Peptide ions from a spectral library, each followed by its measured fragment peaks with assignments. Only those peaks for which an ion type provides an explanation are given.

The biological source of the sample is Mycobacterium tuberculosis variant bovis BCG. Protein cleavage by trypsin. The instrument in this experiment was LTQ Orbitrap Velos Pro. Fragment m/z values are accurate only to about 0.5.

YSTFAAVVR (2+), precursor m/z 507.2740
175.18, 3 [y1]
223.10, 6 [a2]
233.16, 12 [b2-H2O]
251.10, 8 [b2]
274.18, 5 [y2]
334.16, 8 [b3-H2O]
373.26, 100 [y3]
382.28, 3 [y7 2+]
444.35, 16 [y4]
498.08, 24 [precursor-H2O 2+]
515.38, 19 [y5]
552.32, 4 [b5-H2O]
570.37, 5 [b5]
641.33, 3 [b6]
662.44, 19 [y6]
740.49, 4 [b7]
763.50, 31 [y7]
850.57, 4 [y8]
Confidence: very high, 99%

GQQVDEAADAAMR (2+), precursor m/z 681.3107
306.18, 13 [y2]
314.12, 17 [b3]
377.20, 21 [y3]
413.23, 23 [b4]
448.26, 23 [y4]
528.24, 11 [b5]
563.27, 50 [y5]
564.35, 9 [y5 13C]
579.97, 33 [y11-H2O 2+]
588.92, 65 [y11 2+]
634.34, 63 [y6]
635.32, 15 [y6 13C]
639.26, 8 [b6-H2O]
657.29, 25 [b6]
658.33, 9 [b6 13C]
672.16, 16 [precursor-H2O 2+]
705.39, 47 [y7]
706.45, 12 [y7 13C]
711.36, 8 [b7-NH3]
728.35, 24 [b7]
799.35, 27 [b8]
800.46, 11 [b8 13C]
834.54, 31 [y8]
835.44, 9 [y8 13C]
914.45, 12 [b9]
949.44, 100 [y9]
950.42, 36 [y9 13C]
985.48, 14 [b10]
986.52, 7 [b10 13C]
1048.49, 52 [y10]
1049.56, 19 [y10 13C]
1056.59, 16 [b11]
1176.55, 23 [y11]
1177.55, 11 [y11 13C]
1187.62, 10 [b12]
Confidence: very high, 99%

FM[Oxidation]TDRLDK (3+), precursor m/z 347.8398
120.14, 24 [F immonium]
129.13, 3 [y1-H2O]
130.15, 5 [y1-NH3]
147.25, 6 [y1]
266.29, 11 [y4 2+]
295.14, 10 [b2]
323.85, 4 [y5 2+]
334.35, 2 [b5 2+]
365.39, 10 [y6-H2O 2+]
374.36, 100 [y6 2+]
447.92, 93 [y7 2+]
Confidence: very high, 99%

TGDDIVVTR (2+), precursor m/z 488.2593
159.01, 4 [b2]
175.13, 4 [y1]
274.10, 14 [b3]
276.13, 14 [y2]
371.05, 7 [b4-H2O]
375.22, 35 [y3]
376.19, 4 [y3 13C]
389.08, 15 [b4]
474.26, 100 [y4]
475.27, 18 [y4 13C]
479.37, 22 [precursor-H2O 2+]
502.18, 22 [b5]
503.30, 3 [b5 13C]
583.24, 6 [b6-H2O]
587.37, 17 [y5]
588.37, 5 [y5 13C]
601.24, 16 [b6]
602.23, 4 [b6 13C]
682.31, 3 [b7-H2O]
700.26, 7 [b7]
702.38, 16 [y6]
703.38, 5 [y6 13C]
773.33, 6 [a8]
817.38, 17 [y7]
818.51, 6 [y7 13C]
874.41, 3 [y8]
Confidence: very high, 99%